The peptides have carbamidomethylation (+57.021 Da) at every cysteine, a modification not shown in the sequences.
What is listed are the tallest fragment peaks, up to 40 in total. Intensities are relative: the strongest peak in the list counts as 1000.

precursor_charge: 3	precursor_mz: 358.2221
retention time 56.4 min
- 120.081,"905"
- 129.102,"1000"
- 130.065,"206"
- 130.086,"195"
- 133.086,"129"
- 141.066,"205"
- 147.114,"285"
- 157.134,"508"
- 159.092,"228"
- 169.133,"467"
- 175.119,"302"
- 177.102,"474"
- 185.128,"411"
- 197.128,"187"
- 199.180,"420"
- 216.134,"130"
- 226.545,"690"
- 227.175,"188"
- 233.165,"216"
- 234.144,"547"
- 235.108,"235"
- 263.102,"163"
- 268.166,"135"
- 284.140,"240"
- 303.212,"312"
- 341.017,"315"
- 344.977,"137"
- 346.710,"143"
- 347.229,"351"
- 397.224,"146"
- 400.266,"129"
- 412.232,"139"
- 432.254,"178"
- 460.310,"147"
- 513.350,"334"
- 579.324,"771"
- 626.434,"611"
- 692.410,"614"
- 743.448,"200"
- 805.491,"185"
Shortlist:
1. ADFILLKPR (fairly confident)
Modified residues: none; Molecular formula: C51H85N13O12; Calculated monoisotopic mass: 1071.6441 Da; Intensity explained: 17%; Protein match: Type-2 restriction enzyme (Ferpe_1710, H9UE23); Neutral mass: 1071.644 Da
What each peak is:
m/z 120.081: Imm-F
m/z 175.119: y1+
m/z 400.266: y3+
m/z 513.350: y4+
m/z 626.434: y5+

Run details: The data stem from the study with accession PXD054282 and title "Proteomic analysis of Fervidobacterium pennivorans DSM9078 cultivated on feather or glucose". Sample species: Fervidobacterium pennivorans DSM 9078. Conditions of this sample: strain: DSM 9078; genome: CP003260. Protease: trypsin. Data acquired on Orbitrap Exploris 480.